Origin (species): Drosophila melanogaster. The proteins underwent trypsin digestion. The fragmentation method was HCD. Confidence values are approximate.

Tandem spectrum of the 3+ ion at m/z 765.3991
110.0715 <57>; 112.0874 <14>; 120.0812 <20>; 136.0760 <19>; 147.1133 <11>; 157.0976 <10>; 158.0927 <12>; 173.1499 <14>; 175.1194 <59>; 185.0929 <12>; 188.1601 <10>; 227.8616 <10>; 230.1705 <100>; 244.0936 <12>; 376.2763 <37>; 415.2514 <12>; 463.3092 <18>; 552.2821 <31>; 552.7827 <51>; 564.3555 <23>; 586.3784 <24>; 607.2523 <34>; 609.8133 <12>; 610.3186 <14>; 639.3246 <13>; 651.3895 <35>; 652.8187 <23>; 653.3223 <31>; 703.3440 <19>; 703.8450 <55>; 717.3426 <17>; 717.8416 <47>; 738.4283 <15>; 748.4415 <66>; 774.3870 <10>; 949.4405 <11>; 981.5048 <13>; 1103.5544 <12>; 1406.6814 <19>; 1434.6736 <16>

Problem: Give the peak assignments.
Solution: 376.28 y1, 463.31 y2, 564.36 y3, 651.39 y4, 748.44 y5, 1103.55 b8, 552.28 b8^2+, 652.82 b10^2+, 717.34 b11^2+, 112.09 R-NH3 immonium, 230.17 cleaved tag, 653.32 b10^2+ isotope

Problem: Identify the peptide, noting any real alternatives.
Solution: (tmt)-SVRGETEDSNELPSTSK(tmt), 99%

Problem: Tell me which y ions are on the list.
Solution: y1, y2, y3, y4 and y5.

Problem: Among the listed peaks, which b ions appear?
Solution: b8, b10 and b11.

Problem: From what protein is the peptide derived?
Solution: LD36501p (CC4, Q9VX35), residues 129 to 145; number of other genes with the same peptide: 1.

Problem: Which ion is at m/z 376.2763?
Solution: The ion y1 gives the peak at m/z 376.2763; it corresponds to the last residue (K), charge 1+.